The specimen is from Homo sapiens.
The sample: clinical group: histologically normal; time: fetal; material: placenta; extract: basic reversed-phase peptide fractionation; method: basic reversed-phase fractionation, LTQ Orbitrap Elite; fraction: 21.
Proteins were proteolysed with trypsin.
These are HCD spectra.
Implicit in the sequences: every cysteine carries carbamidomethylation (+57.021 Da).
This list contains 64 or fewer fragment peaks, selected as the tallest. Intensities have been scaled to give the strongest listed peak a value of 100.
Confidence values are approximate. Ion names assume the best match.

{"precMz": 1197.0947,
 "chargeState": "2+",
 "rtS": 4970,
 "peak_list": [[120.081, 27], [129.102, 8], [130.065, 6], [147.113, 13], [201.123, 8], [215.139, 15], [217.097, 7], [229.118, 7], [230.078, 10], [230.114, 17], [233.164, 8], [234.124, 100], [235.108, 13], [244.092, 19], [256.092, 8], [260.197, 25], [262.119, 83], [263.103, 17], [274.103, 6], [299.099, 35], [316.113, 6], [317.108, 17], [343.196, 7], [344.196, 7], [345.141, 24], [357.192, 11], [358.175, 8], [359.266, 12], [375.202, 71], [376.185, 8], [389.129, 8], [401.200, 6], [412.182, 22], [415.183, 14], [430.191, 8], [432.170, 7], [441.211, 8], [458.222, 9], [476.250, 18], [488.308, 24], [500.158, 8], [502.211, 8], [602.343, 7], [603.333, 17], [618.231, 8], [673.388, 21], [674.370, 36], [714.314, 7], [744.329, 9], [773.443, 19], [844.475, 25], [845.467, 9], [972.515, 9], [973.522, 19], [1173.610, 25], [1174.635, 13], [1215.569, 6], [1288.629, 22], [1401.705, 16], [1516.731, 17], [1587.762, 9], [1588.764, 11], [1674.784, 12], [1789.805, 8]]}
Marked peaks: 147.11: y(1) +K, 260.20: y(2) +L, 359.27: y(3) +V, 488.31: y(4) +E, 603.33: y(5) +N(+0.98), 674.37: y(6) +A, 773.44: y(7) +V, 844.48: y(8) +A, 973.52: y(9) +E, 262.12: b(2) +NF, 375.20: b(3) +L, 476.25: b(4) +T, 129.10: y(1)-H2O, 357.19: b(3)-H2O, 358.18: b(3)-NH3, 234.12: a(2), 201.12: int. SI, 215.14: int. LT, 229.12: int. DL, 230.11: int. TQ, 244.09: int. QD, 256.09: int. DSA-H2O, 274.10: int. DSA, 316.11: int. AN(+0.98)E, 343.20: int. LTQ, 345.14: int. TQD, 389.13: int. DSAD, 401.20: int. SIEA, 415.18: int. ADLD, 432.17: int. TQDS, 458.22: int. LTQD, 120.08: immonium F
Putative peptide: NFLTQDSADLDSIEAVAN(+0.98)EVLK
Confidence: confident
Lower-ranked matches: none in contention
Modifications: deamidation on N18; Protein match: Laminin subunit beta-1 (LAMB1, P07942); Measured neutral mass: 2392.175 Da; Order not fixed by the main ion series: N1-F2, Q5-I13